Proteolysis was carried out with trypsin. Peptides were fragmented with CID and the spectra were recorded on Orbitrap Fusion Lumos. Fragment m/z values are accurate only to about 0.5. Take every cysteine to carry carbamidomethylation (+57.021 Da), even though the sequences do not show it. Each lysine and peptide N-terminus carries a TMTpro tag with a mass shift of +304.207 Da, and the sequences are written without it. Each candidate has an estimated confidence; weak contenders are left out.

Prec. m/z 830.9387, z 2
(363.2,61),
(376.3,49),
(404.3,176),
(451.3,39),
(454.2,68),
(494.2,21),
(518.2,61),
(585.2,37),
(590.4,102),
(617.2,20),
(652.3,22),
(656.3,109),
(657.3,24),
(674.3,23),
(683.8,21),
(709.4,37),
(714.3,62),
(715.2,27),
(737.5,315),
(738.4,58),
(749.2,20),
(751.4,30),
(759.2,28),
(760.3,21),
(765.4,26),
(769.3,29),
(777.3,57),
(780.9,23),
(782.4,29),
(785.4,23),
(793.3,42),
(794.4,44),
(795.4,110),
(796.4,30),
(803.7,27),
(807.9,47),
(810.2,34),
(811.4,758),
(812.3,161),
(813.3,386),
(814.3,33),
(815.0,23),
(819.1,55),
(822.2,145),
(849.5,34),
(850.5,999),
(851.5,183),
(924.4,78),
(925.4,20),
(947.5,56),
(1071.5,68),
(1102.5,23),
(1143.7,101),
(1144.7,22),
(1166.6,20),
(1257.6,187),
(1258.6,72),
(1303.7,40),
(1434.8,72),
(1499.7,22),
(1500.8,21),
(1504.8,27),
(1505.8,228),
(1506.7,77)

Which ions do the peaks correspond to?
518.2 -> y4, 617.2 -> y5, 714.3 -> y6, 811.4 -> y7, 924.4 -> y8, 1071.5 -> y9, 1257.6 -> y10, 404.3 -> b1, 590.4 -> b2, 737.5 -> b3, 850.5 -> b4, 947.5 -> b5, 1143.7 -> b7, 1303.7 -> b8, 1434.8 -> b9, 1505.8 -> b10, 793.3 -> y7-H2O, 376.3 -> a1, 709.4 -> a3, 822.2 -> p-H2O²⁺, 715.2 -> y6 M+1, 738.4 -> b3 M+1, 812.3 -> y7 M+1, 851.5 -> b4 M+1, 925.4 -> y8 M+1, 1144.7 -> b7 M+1, 1258.6 -> y10 M+1, 1506.7 -> b10 M+1

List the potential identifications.
- VWFLPPVCMAH, probability 99%

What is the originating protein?
Family with sequence similarity 120 member A (Fam120a, D4AB03), residues 136 to 146.

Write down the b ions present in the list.
b1, b2, b3, b4, b5, b7, b8, b9 and b10.

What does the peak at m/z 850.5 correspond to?
m/z 850.5 corresponds to b4, i.e. the first 4 residues (VWFL), charge 1+.

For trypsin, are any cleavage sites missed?
No site was missed.